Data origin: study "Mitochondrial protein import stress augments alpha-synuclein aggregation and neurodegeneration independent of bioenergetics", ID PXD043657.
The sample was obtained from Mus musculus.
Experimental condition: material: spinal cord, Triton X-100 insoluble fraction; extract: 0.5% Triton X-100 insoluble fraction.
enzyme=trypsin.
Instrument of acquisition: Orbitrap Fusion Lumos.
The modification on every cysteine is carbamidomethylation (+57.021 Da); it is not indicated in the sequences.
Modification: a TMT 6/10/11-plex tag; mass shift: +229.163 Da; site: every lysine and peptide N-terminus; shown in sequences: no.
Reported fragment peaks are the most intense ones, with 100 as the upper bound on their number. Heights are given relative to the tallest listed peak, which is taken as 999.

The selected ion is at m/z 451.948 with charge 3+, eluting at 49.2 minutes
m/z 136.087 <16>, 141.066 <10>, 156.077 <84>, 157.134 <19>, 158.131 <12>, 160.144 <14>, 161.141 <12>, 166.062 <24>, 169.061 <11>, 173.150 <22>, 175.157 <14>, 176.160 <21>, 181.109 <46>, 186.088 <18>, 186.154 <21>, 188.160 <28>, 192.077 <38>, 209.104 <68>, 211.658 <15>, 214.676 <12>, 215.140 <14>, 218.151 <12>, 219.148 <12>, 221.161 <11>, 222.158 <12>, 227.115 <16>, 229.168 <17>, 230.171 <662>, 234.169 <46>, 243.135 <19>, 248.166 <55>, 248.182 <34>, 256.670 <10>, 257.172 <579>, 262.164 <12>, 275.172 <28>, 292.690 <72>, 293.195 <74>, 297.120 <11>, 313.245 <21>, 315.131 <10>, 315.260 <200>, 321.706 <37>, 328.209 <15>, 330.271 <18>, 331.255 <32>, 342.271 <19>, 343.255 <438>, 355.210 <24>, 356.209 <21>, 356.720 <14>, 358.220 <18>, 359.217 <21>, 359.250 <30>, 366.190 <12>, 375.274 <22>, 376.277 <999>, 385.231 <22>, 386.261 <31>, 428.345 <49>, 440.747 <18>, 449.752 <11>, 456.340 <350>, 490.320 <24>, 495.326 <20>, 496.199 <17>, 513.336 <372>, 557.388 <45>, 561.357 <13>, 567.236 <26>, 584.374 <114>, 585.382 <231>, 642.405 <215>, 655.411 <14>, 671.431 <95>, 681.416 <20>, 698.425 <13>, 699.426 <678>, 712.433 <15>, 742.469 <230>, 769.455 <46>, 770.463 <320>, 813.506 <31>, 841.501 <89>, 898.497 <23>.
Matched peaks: 181.109 = internal AH-CO, 186.088 = internal GGA, 209.104 = internal AH, 215.140 = internal IE-CO, 230.171 = whole tag, 243.135 = internal IE, 257.172 = y2++, 292.690 = y3++, 315.131 = internal EGGA, 315.260 = a1+, 328.209 = y4++, 343.255 = b1+, 356.720 = y5++, 359.250 = y1-NH3+, 376.277 = y1+, 385.231 = y6++, 428.345 = a2+, 440.747 = y7-H2O++, 449.752 = y7++, 456.340 = b2+, 495.326 = y2-H2O+, 513.336 = y2+, 557.388 = a3+, 584.374 = y3+, 585.382 = b3+, 642.405 = b4+, 655.411 = y4+, 671.431 = a5+, 681.416 = b5-H2O+, 699.426 = b5+, 712.433 = y5+, 742.469 = a6+, 769.455 = y6+, 770.463 = b6+, 813.506 = a7+, 841.501 = b7+, 898.497 = y7+
Hits:
1. IIEGGAAHK (0.99)
Formula: C55[13C]8H106N14[15N]2O16; Calculated monoisotopic mass: 1352.8182 Da; Precursor neutral mass: 1352.822 Da